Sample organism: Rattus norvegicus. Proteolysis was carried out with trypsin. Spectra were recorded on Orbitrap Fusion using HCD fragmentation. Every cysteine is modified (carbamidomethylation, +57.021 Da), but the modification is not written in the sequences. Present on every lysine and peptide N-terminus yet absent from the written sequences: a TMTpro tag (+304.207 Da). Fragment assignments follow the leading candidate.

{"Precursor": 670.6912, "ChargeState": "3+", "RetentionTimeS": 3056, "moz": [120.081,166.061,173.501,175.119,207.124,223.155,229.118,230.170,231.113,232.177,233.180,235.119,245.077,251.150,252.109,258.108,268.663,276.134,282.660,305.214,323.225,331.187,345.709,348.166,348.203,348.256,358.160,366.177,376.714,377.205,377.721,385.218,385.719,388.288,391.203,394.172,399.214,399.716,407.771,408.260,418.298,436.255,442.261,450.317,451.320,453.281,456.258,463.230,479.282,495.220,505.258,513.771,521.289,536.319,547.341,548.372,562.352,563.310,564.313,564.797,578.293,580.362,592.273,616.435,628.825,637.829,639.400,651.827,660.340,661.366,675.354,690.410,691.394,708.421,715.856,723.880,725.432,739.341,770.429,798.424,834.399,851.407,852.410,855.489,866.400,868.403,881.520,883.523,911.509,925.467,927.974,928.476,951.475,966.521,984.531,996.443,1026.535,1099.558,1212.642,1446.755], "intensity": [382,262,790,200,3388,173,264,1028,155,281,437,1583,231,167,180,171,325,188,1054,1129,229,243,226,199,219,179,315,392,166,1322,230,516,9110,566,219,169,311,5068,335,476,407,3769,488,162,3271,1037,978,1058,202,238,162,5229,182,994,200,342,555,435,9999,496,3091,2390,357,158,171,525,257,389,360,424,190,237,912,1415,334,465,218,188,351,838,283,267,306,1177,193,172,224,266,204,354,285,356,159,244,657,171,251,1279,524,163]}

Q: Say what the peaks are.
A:
m/z 451.32: y1 +K
m/z 580.36: y2 +E
m/z 708.42: y3 +Q
m/z 855.49: y4 +F
m/z 984.53: y5 +E
m/z 1099.56: y6 +D
m/z 1212.64: y7 +L
m/z 675.35: y8++ +H
m/z 1446.76: y9 +P
m/z 723.88: y9++
m/z 436.26: b1 +M
m/z 564.31: b2 +Q
m/z 661.37: b3 +P
m/z 798.42: b4 +H
m/z 399.72: b4++
m/z 911.51: b5 +L
m/z 456.26: b5++
m/z 1026.54: b6 +D
m/z 513.77: b6++
m/z 578.29: b7++ +E
m/z 651.83: b8++ +F
m/z 715.86: b9++ +Q
m/z 562.35: y2-H2O
m/z 690.41: y3-H2O
m/z 691.39: y3-NH3
m/z 345.71: y3-H2O++
m/z 966.52: y5-H2O
m/z 391.20: b4-NH3++
m/z 505.26: b6-NH3++
m/z 408.26: a1
m/z 536.32: a2
m/z 770.43: a4
m/z 207.12: int. PH-CO
m/z 223.16: int. HL-CO
m/z 229.12: int. LD
m/z 235.12: int. PH
m/z 245.08: int. DE
m/z 251.15: int. HL
m/z 258.11: int. QE
m/z 276.13: int. FQ
m/z 348.20: int. PHL
m/z 358.16: int. LDE
m/z 366.18: int. HLD
m/z 463.23: int. PHLD
m/z 495.22: int. HLDE
m/z 592.27: int. PHLDE
m/z 739.34: int. PHLDEF
m/z 120.08: immonium F
m/z 305.21: tag ion

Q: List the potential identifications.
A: MQPHLDEFQEK (confidence 99%)